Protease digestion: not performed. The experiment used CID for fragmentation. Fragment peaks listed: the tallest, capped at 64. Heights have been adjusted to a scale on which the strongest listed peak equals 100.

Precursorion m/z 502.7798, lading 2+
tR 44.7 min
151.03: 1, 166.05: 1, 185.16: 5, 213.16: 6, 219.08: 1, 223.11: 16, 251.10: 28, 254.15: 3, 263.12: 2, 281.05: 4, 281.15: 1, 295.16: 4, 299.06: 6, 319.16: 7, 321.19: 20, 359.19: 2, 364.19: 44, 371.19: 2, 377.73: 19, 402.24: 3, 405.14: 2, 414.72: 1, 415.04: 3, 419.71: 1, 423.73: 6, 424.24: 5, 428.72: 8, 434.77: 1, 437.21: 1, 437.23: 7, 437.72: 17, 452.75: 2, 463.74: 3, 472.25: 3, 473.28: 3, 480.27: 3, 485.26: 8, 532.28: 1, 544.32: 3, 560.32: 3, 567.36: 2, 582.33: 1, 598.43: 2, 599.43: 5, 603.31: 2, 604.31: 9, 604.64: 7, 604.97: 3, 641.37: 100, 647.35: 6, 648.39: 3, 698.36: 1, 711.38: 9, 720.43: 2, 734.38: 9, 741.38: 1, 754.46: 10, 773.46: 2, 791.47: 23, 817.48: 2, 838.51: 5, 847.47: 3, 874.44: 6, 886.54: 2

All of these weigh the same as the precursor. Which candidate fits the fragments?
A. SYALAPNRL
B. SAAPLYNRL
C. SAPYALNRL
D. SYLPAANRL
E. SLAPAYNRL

SYLPAANRL, choice D. Matched b and y ions by option: 6 for A, 3 for B, 3 for C, 12 for D and 3 for E.

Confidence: secure, 99%
Interpreted peaks:
ion	m/z
y6	641.37
b3	364.19
b2	251.10
y6^2	321.19
y7^2	377.73
a2	223.11
y7	754.46
b8-NH3^2	428.72
b8^2	437.23
y4	473.28
y5	544.32
y3	402.24
b6	603.31
b5	532.28